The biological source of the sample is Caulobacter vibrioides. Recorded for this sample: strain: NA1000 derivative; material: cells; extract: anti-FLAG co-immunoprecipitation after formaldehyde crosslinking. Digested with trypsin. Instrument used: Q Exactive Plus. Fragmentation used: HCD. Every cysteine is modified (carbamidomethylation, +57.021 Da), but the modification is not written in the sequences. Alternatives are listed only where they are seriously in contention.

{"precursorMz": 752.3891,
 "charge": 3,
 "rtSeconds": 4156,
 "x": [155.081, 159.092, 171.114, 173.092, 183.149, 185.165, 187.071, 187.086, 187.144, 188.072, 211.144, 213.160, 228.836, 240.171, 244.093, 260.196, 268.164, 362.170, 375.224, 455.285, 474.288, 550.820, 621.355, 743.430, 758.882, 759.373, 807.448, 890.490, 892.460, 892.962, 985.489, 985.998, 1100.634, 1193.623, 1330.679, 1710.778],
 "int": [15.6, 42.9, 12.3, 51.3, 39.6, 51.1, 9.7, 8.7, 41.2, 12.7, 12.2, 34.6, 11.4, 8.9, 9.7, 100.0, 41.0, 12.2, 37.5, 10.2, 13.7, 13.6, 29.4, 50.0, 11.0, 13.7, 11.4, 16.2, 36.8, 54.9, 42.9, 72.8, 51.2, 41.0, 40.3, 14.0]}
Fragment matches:
155.081  b2-H2O
159.092  W immonium
171.114  internal-LG
173.092  b2
183.149  internal-PI-CO
187.071  internal-GE
211.144  internal-PI
244.093  internal-GEG
260.196  y2
268.164  b3-H2O
362.170  internal-FVD
375.224  y3
474.288  y4
621.355  y5
758.882  y12²⁺
807.448  y6
892.460  y15²⁺
892.962  y15²⁺ isotope
985.489  y17²⁺
985.998  y17²⁺ isotope
1193.623  y10
1330.679  y11
Sequence: ATLGEGPIWHGDTLWFVDIK, secure
PTMs: none; Calculated monoisotopic mass: 2254.1423 Da; Intensity explained: 69%; Cleavages seen: 11 of 19; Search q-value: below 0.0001; Source protein: D-xylonolactone lactonase (xylC, Q9A9Z1); Position in protein: 13-32; Protein's organism: Caulobacter vibrioides; Neutral mass: 2254.145 Da